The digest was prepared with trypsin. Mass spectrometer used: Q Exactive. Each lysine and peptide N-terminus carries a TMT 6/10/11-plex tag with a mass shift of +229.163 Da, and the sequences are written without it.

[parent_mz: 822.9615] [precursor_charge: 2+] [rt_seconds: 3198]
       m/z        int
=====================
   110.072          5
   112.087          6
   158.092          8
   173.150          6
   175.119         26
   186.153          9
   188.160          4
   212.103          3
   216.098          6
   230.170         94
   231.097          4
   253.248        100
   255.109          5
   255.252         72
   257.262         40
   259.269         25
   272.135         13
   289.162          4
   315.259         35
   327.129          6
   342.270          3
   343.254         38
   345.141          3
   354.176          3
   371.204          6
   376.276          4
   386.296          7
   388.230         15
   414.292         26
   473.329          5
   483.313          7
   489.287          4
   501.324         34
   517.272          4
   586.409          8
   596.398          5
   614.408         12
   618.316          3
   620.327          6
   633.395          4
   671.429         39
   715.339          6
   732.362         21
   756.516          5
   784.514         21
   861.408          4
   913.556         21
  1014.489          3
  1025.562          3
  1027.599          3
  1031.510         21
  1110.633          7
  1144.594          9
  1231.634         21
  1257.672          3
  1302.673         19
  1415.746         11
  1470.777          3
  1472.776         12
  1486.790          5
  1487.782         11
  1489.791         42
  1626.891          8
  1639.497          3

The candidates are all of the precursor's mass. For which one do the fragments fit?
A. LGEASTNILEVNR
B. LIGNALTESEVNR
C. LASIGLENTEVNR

C (LASIGLENTEVNR).

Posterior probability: 0.99
Assigned peaks:
| m/z | ion |
|---|---|
| 112.09 | R-NH3 immonium |
| 158.09 | y1-NH3 |
| 175.12 | y1 |
| 216.10 | internal NT |
| 230.17 | intact tag |
| 231.10 | internal TE |
| 272.14 | y2-NH3 |
| 289.16 | y2 |
| 315.26 | a1 |
| 327.13 | internal ENT-H2O |
| 343.25 | b1 |
| 345.14 | internal ENT |
| 371.20 | y3-NH3 |
| 386.30 | a2 |
| 388.23 | y3 |
| 414.29 | b2 |
| 473.33 | a3 |
| 483.31 | b3-H2O |
| 501.32 | b3 |
| 517.27 | y4 |
| 586.41 | a4 |
| 596.40 | b4-H2O |
| 614.41 | b4 |
| 618.32 | y5 |
| 671.43 | b5 |
| 715.34 | y6-NH3 |
| 732.36 | y6 |
| 756.52 | a6 |
| 784.51 | b6 |
| 861.41 | y7 |
| 913.56 | b7 |
| 1014.49 | y9-NH3 |
| 1027.60 | b8 |
| 1031.51 | y9 |
| 1110.63 | b9-H2O |
| 1144.59 | y10 |
| 1231.63 | y11 |
| 1302.67 | y12 |